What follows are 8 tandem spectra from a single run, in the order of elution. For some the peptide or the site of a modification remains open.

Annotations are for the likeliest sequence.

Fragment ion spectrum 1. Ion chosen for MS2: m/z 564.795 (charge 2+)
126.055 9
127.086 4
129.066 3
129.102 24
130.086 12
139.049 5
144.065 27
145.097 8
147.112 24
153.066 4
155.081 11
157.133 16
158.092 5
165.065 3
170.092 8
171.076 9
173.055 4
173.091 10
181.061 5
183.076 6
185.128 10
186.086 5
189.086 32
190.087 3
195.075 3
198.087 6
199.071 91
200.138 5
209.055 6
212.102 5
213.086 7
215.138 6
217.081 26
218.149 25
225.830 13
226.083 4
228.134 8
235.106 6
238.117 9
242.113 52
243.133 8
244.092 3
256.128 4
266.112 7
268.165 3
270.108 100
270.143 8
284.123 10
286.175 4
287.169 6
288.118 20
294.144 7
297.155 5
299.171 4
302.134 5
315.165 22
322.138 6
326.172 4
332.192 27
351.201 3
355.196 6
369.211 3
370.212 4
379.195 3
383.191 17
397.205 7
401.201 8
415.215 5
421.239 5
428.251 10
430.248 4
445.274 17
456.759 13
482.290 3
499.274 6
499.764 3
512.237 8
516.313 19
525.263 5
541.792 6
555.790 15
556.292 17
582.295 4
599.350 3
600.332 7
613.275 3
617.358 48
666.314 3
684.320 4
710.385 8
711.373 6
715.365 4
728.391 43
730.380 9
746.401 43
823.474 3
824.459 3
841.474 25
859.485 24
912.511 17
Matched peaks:
147.112 y1
218.149 y2
332.192 y3
445.274 y4
516.313 y5
617.358 y6
728.391 y7
841.474 y8
421.239 y8²⁺
912.511 y9
456.759 y9²⁺
217.081 b2
288.118 b3
401.201 b4
512.237 b5
613.275 b6
684.320 b7
129.102 y1-H2O
130.086 y1-NH3
200.138 y2-H2O
315.165 y3-NH3
428.251 y4-NH3
599.350 y6-H2O
600.332 y6-NH3
710.385 y7-H2O
199.071 b2-H2O
270.108 b3-H2O
383.191 b4-H2O
189.086 a2
555.790 prec-H2O²⁺
145.097 internal TA-CO
155.081 internal TA-H2O
157.133 internal AL-CO
158.092 internal NA-CO
173.091 internal TA
185.128 internal AL
186.086 internal NA
195.075 internal E(-18.01)T-H2O
213.086 internal E(-18.01)T
228.134 internal LN
266.112 internal E(-18.01)TA-H2O
268.165 internal TAL-H2O
284.123 internal E(-18.01)TA
286.175 internal TAL
299.171 internal ALN
326.172 internal LE(-18.01)T
397.205 internal TALE(-18.01)
190.087 a2 isotope
556.292 prec-H2O²⁺ isotope
Match: DTALE(-18.01)TALNAK [90%]
Modified residues: dehydration on E5
Backbone bonds with an ion: 9 of 10
Source protein: SWI/SNF-related matrix-associated actin-dependent regulator of chromatin subfamily A member 4 (SMARCA4, P51532)
Position in protein: 427-437
Measured neutral mass: 1127.575 Da
Order taken from the database: D1-T2

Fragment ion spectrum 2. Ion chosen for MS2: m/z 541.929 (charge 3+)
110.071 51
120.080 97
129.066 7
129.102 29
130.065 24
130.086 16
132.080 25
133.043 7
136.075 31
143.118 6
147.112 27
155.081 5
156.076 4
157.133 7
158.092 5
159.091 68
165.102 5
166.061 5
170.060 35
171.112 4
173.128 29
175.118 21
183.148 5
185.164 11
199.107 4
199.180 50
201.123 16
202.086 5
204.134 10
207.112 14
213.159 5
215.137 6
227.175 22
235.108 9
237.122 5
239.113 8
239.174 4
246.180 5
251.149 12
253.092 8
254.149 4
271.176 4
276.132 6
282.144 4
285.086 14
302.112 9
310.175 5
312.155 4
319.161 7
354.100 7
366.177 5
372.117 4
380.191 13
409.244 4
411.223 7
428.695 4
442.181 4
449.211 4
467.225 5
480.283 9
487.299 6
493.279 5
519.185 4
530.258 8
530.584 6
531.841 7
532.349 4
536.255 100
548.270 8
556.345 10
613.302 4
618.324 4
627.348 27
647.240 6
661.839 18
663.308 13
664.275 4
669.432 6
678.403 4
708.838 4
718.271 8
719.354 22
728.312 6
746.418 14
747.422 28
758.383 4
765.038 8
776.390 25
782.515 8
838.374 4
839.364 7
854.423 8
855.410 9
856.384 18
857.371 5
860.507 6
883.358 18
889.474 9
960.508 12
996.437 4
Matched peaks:
147.112 y1
310.175 y2
411.223 y3
663.308 y5
776.390 y6
889.474 y7
960.508 y8
618.324 y10²⁺
661.839 y11²⁺
719.354 y12²⁺
302.112 b2
664.275 b5
129.102 y1-H2O
130.086 y1-NH3
758.383 y6-H2O
647.240 b5-NH3
536.255 prec-NH3³⁺
199.180 internal IL-CO
207.112 internal SF-CO
227.175 internal IL
235.108 internal SF
239.113 internal HT
253.092 internal DH
276.132 internal FQ
366.177 internal LDH
467.225 internal LDHT
110.071 imm(H)
120.080 imm(F)
136.075 imm(Y)
159.091 imm(W)
Match: WDSFQAILDHTYK [99%]
Modified residues: none
Backbone bonds with an ion: 10 of 12
Source protein: Actin-like protein 6A (ACTL6A, O96019)
Position in protein: 96-108
Measured neutral mass: 1622.765 Da
Peptide ends: one end was not made by the enzyme
Order taken from the database: F4-Q5, D9-H10

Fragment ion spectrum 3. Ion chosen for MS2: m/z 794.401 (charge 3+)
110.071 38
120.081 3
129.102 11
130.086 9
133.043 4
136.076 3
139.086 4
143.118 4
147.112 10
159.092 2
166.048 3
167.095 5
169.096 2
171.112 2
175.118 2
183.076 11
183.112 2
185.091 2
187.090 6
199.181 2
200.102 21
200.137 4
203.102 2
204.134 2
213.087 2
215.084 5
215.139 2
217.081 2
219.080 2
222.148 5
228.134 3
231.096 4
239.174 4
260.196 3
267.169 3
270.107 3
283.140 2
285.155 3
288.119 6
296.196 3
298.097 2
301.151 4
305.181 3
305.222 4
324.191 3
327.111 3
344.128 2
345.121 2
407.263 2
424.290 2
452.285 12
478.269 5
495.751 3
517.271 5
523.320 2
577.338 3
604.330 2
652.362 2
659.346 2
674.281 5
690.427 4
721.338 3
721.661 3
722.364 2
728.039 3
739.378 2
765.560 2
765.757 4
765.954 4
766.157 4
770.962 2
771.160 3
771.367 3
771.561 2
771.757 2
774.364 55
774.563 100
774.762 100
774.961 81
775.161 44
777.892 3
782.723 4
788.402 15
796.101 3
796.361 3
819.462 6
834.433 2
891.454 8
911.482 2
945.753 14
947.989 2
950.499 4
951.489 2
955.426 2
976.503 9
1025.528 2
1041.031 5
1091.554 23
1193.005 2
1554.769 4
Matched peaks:
147.112 y1
305.181 y3
604.330 y6
911.482 y8
1025.528 y9
1554.769 y14
777.892 y14²⁺
834.433 y15²⁺
891.454 y16²⁺
947.989 y17²⁺
976.503 y18²⁺
1041.031 y19²⁺
1091.554 y20²⁺
728.039 y20³⁺
200.102 b2
301.151 b3
129.102 y1-H2O
130.086 y1-NH3
183.076 b2-NH3
283.140 b3-H2O
788.402 prec-H2O³⁺
270.107 internal TEG-H2O
285.155 internal GIN
288.119 internal TEG
110.071 imm(H)
Match: AQTEGINISEEALNH(+57.02)LGEIGTK [40%] / AQTEGINISEE(+57.02)ALNHLGEIGTK [10%] / AQTEGINISE(+57.02)EALNHLGEIGTK [10%] / AQTEGINISEEALNHLGE(+57.02)IGTK [10%]
Measured neutral mass: 2380.181 Da

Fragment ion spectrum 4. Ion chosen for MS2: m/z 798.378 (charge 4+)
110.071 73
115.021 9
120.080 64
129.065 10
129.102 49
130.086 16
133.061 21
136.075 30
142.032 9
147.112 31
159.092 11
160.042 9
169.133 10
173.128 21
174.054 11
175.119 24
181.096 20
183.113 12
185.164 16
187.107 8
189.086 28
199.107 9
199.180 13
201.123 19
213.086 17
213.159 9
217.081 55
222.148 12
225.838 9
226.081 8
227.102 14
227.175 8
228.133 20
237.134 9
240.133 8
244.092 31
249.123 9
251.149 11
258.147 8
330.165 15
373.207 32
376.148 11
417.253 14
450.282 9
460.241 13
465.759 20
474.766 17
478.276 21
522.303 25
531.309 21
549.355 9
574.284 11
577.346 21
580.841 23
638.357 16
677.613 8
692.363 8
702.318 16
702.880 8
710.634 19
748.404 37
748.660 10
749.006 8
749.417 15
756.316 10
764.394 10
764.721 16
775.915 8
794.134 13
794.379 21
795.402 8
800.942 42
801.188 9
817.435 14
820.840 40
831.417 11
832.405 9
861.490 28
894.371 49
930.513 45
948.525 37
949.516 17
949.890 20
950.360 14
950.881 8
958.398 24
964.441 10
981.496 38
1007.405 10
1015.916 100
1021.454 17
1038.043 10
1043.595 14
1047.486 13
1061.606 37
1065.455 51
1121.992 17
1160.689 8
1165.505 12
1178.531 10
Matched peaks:
147.112 y1
373.207 y3
187.107 y3²⁺
460.241 y4
574.284 y5
831.417 y7
1047.486 y9
1178.531 y10
756.316 y12²⁺
820.840 y13²⁺
894.371 y14²⁺
958.398 y15²⁺
1015.916 y16²⁺
677.613 y16³⁺
1065.455 y17²⁺
710.634 y17³⁺
1121.992 y18²⁺
1165.505 y19²⁺
228.133 b2
478.276 b4
577.346 b5
748.404 b7
861.490 b8
948.525 b9
474.766 b9²⁺
1061.606 b10
531.309 b10²⁺
1160.689 b11
580.841 b11²⁺
638.357 b12²⁺
775.915 b14²⁺
129.102 y1-H2O
130.086 y1-NH3
258.147 y2-H2O
949.890 y15-NH3²⁺
1007.405 y16-NH3²⁺
930.513 b9-H2O
465.759 b9-H2O²⁺
1043.595 b10-H2O
522.303 b10-H2O²⁺
450.282 a4
173.128 internal IS-CO
183.113 internal IS-H2O
185.164 internal LV-CO
189.086 internal SE-CO
199.107 internal PE-CO
201.123 internal IS
213.159 internal LV
217.081 internal SE
227.102 internal PE
237.134 internal HV
244.092 internal DQ
251.149 internal IH
110.071 imm(H)
120.080 imm(F)
159.092 imm(W)
Match: LNIHVGNISLVDQFEW(+31.99)DMSEKENSPEK [85%]
Modified residues: dioxidation on W16
Backbone bonds with an ion: 19 of 26
Source protein: SWI/SNF-related matrix-associated actin-dependent regulator of chromatin subfamily B member 1 (SMARCB1, Q12824)
Position in protein: 266-292
Measured neutral mass: 3189.483 Da
Order taken from the database: L1-N2, I3-H4, G6-N7, W16-D17, S19-E20, K21-E22, P25-E26

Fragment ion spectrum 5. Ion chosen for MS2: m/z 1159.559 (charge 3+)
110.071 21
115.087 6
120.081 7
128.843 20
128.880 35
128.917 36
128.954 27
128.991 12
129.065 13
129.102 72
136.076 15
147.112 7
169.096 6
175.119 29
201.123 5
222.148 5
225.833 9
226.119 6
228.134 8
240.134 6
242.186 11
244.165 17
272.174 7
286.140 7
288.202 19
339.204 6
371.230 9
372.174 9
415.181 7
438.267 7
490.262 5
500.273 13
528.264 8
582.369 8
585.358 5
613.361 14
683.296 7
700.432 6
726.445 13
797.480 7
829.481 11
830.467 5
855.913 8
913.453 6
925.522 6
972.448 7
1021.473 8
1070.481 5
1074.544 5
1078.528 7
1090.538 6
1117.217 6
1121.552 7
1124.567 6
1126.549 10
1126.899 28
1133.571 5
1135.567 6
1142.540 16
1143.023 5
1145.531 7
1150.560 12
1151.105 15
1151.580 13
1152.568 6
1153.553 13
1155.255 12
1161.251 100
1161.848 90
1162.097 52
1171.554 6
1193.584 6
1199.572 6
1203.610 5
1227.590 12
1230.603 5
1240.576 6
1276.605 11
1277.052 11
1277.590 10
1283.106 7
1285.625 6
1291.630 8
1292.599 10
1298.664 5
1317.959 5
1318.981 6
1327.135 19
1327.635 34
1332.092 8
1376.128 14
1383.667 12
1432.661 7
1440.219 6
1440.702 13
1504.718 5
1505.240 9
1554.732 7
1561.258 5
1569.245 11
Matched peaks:
175.119 y1
288.202 y2
700.432 y6
829.481 y7
1376.128 y24²⁺
1432.661 y25²⁺
242.186 b2
371.230 b3
500.273 b4
613.361 b5
726.445 b6
797.480 b7
925.522 b8
528.264 y9-H2O²⁺
1554.732 y14-H3PO4
855.913 y15-H3PO4²⁺
1021.473 y18-H3PO4²⁺
1142.540 y20-H3PO4²⁺
1227.590 y22-H3PO4²⁺
1291.630 y23-H3PO4²⁺
1332.092 y23-NH3²⁺
1327.135 y24-H3PO4²⁺
1383.667 y25-H3PO4²⁺
1440.219 y26-H3PO4²⁺
1504.718 y27-H3PO4²⁺
1569.245 y28-H3PO4²⁺
1193.584 b21-H2O²⁺
585.358 a5
1126.899 prec-H3PO4³⁺
1153.553 prec-H2O³⁺
1327.635 y24-H3PO4²⁺ isotope
Match: IKEELIAQGLLESEDRPAEDS(+79.97)EDEVLAELR [90%]
Modified residues: phosphorylation on S21
Backbone bonds with an ion: 11 of 29
Source protein: Transcriptional adapter 3 (TADA3, O75528)
Position in protein: 318-347
Measured neutral mass: 3475.655 Da
Order taken from the database: I1-K2, G9-D23, V25-E28

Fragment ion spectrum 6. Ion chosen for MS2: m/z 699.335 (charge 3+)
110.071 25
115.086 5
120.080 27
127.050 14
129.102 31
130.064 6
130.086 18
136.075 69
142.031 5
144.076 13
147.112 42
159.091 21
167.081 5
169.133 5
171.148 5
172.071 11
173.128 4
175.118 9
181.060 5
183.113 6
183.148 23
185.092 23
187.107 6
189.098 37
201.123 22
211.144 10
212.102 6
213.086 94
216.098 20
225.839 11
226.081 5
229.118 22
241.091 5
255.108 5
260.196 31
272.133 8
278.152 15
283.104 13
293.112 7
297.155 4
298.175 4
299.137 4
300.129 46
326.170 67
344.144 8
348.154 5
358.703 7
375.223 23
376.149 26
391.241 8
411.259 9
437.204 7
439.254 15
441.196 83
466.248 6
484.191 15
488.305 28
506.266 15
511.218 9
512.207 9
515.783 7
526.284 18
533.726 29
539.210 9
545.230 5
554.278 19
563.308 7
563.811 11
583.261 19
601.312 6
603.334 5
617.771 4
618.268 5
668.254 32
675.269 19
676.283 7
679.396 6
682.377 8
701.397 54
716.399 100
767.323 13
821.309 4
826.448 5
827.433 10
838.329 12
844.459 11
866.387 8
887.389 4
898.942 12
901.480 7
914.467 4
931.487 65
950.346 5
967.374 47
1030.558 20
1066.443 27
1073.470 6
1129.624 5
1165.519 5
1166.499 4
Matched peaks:
147.112 y1
278.152 y2
506.266 y4
716.399 y6
358.703 y6²⁺
844.459 y7
931.487 y8
466.248 y8²⁺
1030.558 y9
515.783 y9²⁺
1129.624 y10
898.942 y15²⁺
172.071 b1
300.129 b2
512.207 b4
675.269 b5
838.329 b6
967.374 b7
1066.443 b8
1165.519 b9
129.102 y1-H2O
130.086 y1-NH3
826.448 y7-H2O
827.433 y7-NH3
914.467 y8-NH3
283.104 b2-NH3
821.309 b6-NH3
950.346 b7-NH3
144.076 a1
272.133 a2
326.170 internal PID
376.149 internal PDY
439.254 internal PIDL
539.210 internal PDYY
668.254 internal PDYYE
767.323 internal PDYYEV
136.075 imm(Y)
Match: (+57.02)-NQPDYYEVVSQPIDLMK [30%]
Measured neutral mass: 2094.983 Da

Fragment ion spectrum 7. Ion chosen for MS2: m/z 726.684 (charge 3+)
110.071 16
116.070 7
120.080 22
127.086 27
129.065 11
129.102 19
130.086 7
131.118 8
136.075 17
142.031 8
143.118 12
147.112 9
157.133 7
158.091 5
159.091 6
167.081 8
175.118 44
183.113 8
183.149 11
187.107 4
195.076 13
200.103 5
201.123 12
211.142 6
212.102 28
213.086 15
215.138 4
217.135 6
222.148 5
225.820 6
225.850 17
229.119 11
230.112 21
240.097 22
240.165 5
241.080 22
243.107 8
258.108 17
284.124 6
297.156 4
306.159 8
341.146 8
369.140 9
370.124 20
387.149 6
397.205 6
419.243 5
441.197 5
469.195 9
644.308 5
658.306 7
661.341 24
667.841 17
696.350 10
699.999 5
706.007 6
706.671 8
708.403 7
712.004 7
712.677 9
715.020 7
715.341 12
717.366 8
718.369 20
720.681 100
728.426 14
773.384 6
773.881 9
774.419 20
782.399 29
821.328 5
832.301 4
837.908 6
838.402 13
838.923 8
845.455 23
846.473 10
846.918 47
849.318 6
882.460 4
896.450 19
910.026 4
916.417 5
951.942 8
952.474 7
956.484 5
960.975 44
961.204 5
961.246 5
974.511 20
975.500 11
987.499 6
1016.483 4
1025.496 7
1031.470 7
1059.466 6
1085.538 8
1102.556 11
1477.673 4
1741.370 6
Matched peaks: no ion series assigned
Match: no peptide assigned
Measured neutral mass: 2177.030 Da

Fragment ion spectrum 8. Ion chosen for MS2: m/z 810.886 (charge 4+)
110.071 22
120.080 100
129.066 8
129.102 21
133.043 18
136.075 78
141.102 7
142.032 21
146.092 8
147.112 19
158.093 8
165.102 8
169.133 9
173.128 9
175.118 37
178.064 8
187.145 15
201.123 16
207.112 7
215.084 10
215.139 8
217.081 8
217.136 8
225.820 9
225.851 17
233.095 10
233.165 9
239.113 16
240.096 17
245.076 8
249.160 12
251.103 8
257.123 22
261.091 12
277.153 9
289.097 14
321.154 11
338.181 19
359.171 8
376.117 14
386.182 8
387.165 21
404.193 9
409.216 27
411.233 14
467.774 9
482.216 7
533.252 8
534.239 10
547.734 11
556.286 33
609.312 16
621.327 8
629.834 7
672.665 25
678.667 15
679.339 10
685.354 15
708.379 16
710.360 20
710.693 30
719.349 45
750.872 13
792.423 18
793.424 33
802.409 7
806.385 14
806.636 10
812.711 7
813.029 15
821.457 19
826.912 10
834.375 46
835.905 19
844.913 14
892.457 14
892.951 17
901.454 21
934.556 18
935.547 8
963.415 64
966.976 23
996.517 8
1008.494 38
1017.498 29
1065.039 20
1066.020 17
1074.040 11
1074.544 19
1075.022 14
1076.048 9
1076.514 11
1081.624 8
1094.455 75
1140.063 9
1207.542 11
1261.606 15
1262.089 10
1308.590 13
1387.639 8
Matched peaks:
175.118 y1
338.181 y2
409.216 y3
556.286 y4
719.349 y5
834.375 y6
963.415 y7
482.216 y7²⁺
1094.455 y8
547.734 y8²⁺
1207.542 y9
1308.590 y10
609.312 b5
708.379 b6
821.457 b7
411.233 b7²⁺
467.774 b8²⁺
1081.624 b9
621.327 b10²⁺
685.354 b11²⁺
750.872 b12²⁺
844.913 b14²⁺
901.454 b15²⁺
966.976 b16²⁺
1017.498 b17²⁺
678.667 b17³⁺
1074.040 b18²⁺
1261.606 b21²⁺
158.093 y1-NH3
321.154 y2-NH3
835.905 b14-H2O²⁺
892.457 b15-H2O²⁺
892.951 b15-NH3²⁺
1008.494 b17-H2O²⁺
1065.039 b18-H2O²⁺
806.385 prec-H2O⁴⁺
806.636 prec-NH3⁴⁺
173.128 internal SL-CO
187.145 internal TI-CO
201.123 internal SL
215.084 internal MT-H2O
215.139 internal TI
217.081 internal ED-CO
233.095 internal MT
245.076 internal ED
261.091 internal ME
289.097 internal C(+57.02)Q
376.117 internal MED
110.071 imm(H)
120.080 imm(F)
133.043 imm(C(cam))
136.075 imm(Y)
1074.544 b18²⁺ isotope
Match: ATNHK(+57.02)VLLFC(+57.02)QMTSLMTIMEDYFAYR [35%] / ATNH(+57.02)KVLLFC(+57.02)QMTSLMTIMEDYFAYR [30%] / (+57.02)-ATNHKVLLFC(+57.02)QMTSLMTIMEDYFAYR [15%]
Source protein: SWI/SNF-related matrix-associated actin-dependent regulator of chromatin subfamily A member 4 (SMARCA4, P51532)
Position in protein: 1094-1119
Measured neutral mass: 3239.515 Da

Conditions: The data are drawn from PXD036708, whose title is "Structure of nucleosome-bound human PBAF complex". Species sampled: Homo sapiens. Structural study of the recombinant 13-subunit human PBAF chromatin remodeling complex bound to an in vitro acetylated nucleosome in the ADP-BeF3 state. Cross-linking mass spectrometry of the PBAF-nucleosome complex supported cryo-EM model building; the three runs are repeat injections of one cross-linked sample. PBAF (expressed in Expi293F cells) mixed 1:1 with acetylated nucleosome plus ADP-BeF3, cross-linked with DSS, acetone precipitated, reduced, alkylated, trypsin digested, C18 desalted; EASY-nLC, Q Exactive DDA, pLink2 analysis. Conditions of this sample: strain: Expi293F; material: purified recombinant PBAF complex bound to acetylated nucleosome; treatment: DSS cross-linking with ADP-BeF3. The digestion used trypsin. Fragmentation was carried out by HCD, with Q Exactive as the instrument.